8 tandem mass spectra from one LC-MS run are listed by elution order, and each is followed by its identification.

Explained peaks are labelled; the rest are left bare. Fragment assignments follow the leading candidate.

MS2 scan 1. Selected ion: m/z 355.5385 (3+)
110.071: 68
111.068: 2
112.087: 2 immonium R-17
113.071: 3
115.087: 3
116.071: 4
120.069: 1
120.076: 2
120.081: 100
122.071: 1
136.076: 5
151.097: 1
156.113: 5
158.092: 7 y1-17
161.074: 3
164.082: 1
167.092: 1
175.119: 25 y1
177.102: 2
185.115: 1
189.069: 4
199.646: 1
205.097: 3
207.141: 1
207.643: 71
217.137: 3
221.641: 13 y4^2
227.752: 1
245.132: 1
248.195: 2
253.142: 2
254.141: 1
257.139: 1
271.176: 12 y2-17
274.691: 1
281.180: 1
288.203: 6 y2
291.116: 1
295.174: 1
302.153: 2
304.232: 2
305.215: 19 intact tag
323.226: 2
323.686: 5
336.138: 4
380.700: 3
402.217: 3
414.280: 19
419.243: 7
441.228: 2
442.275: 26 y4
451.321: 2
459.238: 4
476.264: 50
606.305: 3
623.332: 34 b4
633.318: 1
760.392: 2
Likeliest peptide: [TMTpro]-SGSSPGLR 85%

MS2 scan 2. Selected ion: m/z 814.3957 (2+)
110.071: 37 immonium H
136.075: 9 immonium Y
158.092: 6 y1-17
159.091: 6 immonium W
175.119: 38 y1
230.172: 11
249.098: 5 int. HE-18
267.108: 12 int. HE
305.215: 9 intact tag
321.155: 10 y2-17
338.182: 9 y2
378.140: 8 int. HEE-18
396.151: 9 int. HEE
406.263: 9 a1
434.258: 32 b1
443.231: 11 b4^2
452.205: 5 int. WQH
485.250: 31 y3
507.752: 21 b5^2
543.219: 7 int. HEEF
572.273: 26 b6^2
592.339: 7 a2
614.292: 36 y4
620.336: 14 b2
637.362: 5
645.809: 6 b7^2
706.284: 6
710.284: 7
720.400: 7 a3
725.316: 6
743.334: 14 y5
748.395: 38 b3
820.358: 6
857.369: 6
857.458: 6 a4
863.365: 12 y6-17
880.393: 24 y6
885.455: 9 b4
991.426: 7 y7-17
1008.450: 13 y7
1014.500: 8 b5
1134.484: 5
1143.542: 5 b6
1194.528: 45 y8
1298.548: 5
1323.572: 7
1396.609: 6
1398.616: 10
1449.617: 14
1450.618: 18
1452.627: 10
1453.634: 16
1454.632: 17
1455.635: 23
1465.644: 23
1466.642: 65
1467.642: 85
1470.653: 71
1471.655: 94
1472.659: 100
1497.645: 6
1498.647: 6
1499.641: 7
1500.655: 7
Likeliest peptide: [TMTpro]-EWQHEEFYR 99%

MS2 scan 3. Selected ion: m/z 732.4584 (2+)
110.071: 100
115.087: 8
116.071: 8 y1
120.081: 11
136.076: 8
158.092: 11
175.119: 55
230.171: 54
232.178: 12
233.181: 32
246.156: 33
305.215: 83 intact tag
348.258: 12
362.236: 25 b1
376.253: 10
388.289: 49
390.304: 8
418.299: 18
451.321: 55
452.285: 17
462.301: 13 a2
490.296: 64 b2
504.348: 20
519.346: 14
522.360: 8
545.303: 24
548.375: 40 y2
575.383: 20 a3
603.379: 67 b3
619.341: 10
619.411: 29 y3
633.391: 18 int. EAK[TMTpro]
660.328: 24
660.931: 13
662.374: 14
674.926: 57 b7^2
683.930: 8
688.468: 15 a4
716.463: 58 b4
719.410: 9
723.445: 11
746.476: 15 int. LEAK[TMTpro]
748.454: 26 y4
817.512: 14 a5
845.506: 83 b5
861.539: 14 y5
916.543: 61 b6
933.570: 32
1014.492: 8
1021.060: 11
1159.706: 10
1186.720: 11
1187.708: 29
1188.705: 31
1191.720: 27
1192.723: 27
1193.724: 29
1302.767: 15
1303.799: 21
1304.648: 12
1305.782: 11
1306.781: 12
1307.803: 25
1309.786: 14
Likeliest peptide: [TMTpro]-GQLLEAK[TMTpro]P 99%

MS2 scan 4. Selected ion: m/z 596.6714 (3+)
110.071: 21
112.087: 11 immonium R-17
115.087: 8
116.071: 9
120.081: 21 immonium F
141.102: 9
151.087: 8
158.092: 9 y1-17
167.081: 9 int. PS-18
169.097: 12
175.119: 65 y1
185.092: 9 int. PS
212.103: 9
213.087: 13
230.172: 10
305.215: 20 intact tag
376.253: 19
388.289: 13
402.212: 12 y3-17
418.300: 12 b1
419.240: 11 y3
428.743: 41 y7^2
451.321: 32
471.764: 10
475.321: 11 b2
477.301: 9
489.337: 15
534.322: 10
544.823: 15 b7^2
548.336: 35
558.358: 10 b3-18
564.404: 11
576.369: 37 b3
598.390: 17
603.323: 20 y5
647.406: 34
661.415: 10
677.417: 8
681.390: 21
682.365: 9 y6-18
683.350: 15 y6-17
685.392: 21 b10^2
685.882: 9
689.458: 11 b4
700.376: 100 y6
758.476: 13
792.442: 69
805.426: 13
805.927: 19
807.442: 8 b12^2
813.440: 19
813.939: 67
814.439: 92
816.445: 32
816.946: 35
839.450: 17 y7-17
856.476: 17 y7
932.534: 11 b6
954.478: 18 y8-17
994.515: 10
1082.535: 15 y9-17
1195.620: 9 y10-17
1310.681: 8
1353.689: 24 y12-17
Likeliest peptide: [TMTpro]-IGTLQDRPPSPFR 90%

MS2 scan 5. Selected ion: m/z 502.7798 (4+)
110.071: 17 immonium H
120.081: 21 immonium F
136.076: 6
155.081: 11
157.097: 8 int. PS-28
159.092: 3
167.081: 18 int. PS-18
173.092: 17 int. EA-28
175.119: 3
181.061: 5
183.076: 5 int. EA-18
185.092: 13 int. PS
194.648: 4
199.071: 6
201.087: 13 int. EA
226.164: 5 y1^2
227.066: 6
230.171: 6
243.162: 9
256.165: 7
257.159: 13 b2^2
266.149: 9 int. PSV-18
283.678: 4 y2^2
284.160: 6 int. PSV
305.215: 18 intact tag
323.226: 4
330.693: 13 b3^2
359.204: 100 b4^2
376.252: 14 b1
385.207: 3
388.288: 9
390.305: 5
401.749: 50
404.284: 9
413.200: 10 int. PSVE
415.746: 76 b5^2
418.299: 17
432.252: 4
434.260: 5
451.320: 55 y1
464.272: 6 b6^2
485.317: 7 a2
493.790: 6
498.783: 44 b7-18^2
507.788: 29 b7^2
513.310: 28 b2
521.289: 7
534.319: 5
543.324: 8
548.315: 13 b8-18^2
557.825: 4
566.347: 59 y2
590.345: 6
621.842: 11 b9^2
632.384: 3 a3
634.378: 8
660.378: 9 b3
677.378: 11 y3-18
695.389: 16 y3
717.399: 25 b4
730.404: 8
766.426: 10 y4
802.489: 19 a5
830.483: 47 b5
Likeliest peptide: [TMTpro]-AHFGLPSVEAEDK[TMTpro] 99%

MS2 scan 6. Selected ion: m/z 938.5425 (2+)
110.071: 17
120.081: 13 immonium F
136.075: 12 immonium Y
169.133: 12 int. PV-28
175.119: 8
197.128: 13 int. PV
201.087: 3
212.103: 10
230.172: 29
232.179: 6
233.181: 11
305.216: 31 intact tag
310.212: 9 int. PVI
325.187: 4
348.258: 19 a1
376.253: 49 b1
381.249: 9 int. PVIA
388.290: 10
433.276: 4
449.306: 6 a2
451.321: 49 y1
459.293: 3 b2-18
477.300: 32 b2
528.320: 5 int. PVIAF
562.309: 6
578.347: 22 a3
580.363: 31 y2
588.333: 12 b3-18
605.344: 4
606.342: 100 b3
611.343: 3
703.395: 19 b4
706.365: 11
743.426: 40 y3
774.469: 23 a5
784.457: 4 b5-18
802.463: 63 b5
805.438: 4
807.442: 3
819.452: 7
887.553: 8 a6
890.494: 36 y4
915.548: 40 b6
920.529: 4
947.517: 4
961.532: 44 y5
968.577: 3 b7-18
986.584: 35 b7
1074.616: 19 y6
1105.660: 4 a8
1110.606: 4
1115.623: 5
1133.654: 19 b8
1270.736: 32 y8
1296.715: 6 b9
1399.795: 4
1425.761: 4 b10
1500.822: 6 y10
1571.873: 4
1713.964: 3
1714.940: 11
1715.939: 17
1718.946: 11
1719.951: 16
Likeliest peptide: [TMTpro]-ATEPVIAFYEK[TMTpro] 99%

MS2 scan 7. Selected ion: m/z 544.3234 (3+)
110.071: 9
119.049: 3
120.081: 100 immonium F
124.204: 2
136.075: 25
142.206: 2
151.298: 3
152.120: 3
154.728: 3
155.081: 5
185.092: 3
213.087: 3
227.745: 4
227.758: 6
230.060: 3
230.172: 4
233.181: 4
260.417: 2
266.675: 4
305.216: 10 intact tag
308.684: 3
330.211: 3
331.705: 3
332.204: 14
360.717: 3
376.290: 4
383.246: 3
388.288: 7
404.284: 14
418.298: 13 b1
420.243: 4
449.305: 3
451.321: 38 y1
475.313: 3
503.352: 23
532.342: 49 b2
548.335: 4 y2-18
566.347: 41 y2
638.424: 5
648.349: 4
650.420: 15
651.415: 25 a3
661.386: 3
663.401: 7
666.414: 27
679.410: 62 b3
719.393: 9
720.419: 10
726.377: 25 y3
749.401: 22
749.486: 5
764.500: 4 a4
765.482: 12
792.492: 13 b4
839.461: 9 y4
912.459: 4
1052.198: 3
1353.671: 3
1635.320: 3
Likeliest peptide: [TMTpro]-LNFILC[Carbamidomethyl]DK[TMTpro] 99%

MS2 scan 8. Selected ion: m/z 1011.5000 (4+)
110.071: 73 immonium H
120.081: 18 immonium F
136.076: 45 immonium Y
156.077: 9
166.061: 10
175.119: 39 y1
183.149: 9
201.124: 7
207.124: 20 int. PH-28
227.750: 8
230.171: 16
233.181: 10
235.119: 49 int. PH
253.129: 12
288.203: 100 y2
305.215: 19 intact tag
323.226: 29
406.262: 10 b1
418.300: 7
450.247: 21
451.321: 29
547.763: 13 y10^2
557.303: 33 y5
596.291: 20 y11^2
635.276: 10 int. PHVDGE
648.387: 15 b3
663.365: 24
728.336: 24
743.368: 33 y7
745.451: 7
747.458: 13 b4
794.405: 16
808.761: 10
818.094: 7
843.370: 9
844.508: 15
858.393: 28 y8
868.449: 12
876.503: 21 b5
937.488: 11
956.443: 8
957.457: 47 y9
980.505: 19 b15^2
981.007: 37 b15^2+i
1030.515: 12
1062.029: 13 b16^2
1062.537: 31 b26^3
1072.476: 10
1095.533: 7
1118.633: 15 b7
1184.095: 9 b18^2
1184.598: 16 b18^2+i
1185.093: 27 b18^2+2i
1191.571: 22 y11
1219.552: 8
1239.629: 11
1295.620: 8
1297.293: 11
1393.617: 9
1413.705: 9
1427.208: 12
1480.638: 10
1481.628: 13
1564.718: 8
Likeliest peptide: [TMTpro]-TLEVEIEPGVRDGMEYPFIGEGEPHVDGEPGDLR 90%

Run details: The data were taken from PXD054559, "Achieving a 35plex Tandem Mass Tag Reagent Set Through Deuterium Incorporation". Sample species: Homo sapiens. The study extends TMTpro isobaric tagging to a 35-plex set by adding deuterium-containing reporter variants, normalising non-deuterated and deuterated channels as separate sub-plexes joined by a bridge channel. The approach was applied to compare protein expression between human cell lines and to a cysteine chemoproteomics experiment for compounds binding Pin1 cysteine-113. Sample details: material: cells. The digestion used trypsin. Spectra were acquired by HCD fragmentation.